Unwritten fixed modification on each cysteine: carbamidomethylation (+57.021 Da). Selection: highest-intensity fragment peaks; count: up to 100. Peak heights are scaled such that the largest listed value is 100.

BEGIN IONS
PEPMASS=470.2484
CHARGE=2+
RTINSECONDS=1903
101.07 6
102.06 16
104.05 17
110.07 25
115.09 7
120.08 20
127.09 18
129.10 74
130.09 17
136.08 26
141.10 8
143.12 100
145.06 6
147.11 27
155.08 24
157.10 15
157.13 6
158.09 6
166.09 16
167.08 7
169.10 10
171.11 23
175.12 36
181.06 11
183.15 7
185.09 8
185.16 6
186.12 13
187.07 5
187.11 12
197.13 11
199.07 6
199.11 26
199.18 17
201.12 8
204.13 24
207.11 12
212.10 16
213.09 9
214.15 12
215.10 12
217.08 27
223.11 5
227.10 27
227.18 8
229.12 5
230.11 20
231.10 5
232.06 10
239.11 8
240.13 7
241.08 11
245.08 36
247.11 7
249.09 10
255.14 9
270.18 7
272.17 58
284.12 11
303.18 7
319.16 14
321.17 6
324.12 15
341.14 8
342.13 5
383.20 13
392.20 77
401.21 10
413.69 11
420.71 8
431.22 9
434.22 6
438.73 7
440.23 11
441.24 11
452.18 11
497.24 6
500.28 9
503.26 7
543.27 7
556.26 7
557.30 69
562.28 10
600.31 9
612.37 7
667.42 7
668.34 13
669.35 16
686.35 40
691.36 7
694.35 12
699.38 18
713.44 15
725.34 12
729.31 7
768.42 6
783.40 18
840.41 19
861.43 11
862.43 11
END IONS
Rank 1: VGPEGVEPR, probability 0.99
Backbone bonds with an ion: 8 of 8
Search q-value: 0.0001
From protein: URB2 ribosome biogenesis 2 homolog (S. cerevisiae) (Urb2, E9Q7L1)
Protein positions: 860-868
Protein's organism: Mus musculus
Observed mass: 938.482 Da
Marked peaks: imm. E at 102.06, a2 at 129.10, b2 at 157.10, y1-NH3 at 158.09, y1 at 175.12, y2-NH3 at 255.14, y2 at 272.17, internal GPE at 284.12, internal GPEG at 341.14, b4 at 383.20, y7^2+ at 392.20, y3 at 401.21, y8^2+ at 420.71, y4 at 500.28, y5 at 557.30, y6 at 686.35, y7 at 783.40

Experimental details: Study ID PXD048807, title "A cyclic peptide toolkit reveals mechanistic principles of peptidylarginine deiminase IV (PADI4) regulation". The sample derives from Mus musculus. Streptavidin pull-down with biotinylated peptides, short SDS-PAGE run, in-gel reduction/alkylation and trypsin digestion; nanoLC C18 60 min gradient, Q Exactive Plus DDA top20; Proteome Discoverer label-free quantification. Recorded for this sample: strain: E14 mouse embryonic stem cells; material: cell lysate; genotype: stable expression of human PADI4; extract: cyclic peptide pull-down. The peptides result from digestion with trypsin. Spectra were acquired by HCD fragmentation.